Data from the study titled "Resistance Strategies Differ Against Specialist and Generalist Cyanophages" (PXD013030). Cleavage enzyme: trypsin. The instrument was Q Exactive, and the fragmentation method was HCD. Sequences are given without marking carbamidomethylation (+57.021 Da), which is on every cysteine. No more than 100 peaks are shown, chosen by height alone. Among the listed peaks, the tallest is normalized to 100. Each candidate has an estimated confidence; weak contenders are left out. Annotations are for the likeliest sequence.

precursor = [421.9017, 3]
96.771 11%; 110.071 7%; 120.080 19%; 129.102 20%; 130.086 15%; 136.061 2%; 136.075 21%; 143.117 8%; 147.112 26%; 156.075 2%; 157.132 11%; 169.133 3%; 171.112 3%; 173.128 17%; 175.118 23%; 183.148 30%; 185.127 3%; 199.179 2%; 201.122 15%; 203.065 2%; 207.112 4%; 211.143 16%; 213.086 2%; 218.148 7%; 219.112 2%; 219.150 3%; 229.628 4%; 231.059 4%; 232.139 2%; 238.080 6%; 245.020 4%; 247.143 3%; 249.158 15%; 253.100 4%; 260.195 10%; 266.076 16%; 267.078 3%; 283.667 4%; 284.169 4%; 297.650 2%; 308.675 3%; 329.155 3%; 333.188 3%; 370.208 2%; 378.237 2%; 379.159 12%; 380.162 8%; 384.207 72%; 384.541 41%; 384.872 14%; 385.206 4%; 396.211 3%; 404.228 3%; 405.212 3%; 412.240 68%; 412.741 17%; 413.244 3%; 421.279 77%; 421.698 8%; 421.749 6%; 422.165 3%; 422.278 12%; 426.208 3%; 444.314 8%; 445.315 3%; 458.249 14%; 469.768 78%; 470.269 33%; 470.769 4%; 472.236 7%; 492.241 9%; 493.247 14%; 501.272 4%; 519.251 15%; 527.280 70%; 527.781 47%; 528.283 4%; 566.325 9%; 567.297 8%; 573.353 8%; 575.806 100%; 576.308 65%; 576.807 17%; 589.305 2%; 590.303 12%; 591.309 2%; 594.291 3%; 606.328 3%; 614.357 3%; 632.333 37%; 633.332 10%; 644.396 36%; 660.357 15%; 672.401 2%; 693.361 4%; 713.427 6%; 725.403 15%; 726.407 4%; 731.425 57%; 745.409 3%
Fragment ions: y1 = 175.12 | y3 = 458.25 | y3++ = 229.63 | y6 = 725.40 | y8++ = 469.77 | y9++ = 527.28 | y10++ = 575.81 | y10+++ = 384.21 | b2 = 211.14 | y10-NH3++ = 567.30 | a2 = 183.15 | internal DGR = 329.16 | internal PDGR = 426.21 | internal PDGRPA = 594.29 | y10+++ isotope = 384.54 | y10+++ 2nd isotope = 384.87 | y10+++ 3rd isotope = 385.21 | y8++ isotope = 470.27 | y8++ 2nd isotope = 470.77 | y9++ isotope = 527.78 | y9++ 2nd isotope = 528.28 | y10++ isotope = 576.31 | y10++ 2nd isotope = 576.81 | y6 isotope = 726.41
Rank 1: LPDGRPAVPWR
ID confidence: 95%
Modified residues: none | Chemical formula: C58H90N18O14 | Precursor error: -4.0 ppm | Explained intensity: 46% | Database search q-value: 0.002 | Neutral mass: 1262.683 Da | Residues the ladder does not order: G4-R5, P6-V8, P9-W10
Likely interfering peptide: LSAEALIK/2 at m/z 422.76, with y1 = 147.11 | b2 = 201.12 | y2 = 260.20 | y4 = 444.31 | b5 = 472.24 | y5 = 573.35 | y6 = 644.40 | y7 = 731.43